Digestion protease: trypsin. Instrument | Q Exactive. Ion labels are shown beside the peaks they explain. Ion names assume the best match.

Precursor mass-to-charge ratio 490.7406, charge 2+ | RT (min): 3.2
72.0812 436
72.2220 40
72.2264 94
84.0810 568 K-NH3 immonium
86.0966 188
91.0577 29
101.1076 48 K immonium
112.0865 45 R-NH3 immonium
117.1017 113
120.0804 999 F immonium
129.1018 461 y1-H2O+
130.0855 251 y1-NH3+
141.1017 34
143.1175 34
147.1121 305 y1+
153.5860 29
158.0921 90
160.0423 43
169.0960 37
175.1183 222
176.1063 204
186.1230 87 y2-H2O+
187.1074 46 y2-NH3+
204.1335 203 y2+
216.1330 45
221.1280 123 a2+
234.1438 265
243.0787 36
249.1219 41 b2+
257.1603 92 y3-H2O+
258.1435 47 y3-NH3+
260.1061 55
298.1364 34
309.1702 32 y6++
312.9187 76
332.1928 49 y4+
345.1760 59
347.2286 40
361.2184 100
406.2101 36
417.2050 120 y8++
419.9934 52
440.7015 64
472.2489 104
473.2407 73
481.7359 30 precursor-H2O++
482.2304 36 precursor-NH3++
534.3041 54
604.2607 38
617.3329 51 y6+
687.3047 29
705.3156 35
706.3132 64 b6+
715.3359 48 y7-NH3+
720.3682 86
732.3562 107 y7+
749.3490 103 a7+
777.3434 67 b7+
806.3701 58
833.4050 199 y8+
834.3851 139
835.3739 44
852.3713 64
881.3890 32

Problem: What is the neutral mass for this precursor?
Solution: A neutral mass of 979.467 Da follows from (m/z − 1.00728) × 2.

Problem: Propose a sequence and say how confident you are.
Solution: FTDREGAGK
Confidence in the match: 99%

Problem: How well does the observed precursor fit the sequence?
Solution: The deviation from the calculated m/z of 490.7434 is -5.8 ppm.